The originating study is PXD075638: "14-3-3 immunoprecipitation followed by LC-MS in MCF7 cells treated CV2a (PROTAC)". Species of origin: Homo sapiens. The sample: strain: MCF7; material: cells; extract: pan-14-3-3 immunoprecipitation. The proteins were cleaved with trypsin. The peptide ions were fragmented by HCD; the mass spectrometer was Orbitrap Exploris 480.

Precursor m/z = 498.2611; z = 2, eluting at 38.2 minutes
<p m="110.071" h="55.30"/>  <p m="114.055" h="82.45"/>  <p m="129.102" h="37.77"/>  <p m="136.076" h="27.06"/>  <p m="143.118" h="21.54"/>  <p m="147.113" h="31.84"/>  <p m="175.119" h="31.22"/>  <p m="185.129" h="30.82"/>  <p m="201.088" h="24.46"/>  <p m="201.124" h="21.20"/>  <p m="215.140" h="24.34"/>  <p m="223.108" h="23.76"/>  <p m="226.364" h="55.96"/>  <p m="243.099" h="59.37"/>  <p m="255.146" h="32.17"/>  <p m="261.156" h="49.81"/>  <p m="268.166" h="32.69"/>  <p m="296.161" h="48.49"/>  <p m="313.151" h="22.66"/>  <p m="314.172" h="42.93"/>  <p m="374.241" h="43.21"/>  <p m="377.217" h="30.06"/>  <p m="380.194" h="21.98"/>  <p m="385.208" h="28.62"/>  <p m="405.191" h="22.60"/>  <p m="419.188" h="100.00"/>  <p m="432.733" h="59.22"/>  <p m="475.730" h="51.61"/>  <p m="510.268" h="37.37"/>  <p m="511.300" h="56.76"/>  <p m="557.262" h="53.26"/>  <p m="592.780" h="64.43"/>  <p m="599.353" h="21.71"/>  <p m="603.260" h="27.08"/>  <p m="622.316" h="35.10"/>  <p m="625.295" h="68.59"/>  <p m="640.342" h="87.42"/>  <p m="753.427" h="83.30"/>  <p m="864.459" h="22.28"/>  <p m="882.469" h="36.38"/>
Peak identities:
  147.113 y1
  261.156 y3
  374.241 y4
  511.300 y5
  640.342 y6
  753.427 y7
  377.217 y7++
  882.469 y8
  114.055 b1
  243.099 b2
  129.102 y1-H2O
  864.459 y8-H2O
  432.733 y8-H2O++
  380.194 int. LEH
  110.071 imm. H
What it could be:
#1 (ac)-AELEHLGGK (confident)
Calculated monoisotopic mass: 994.5084 Da; Precursor mass error: -0.7 ppm; Share of listed intensity explained: 44%; Cleavages seen: 7 of 8; Protein: Protein phosphatase 1 regulatory subunit 12B (PPP1R12B, O60237); Residues: 2-10; Neutral mass: 994.508 Da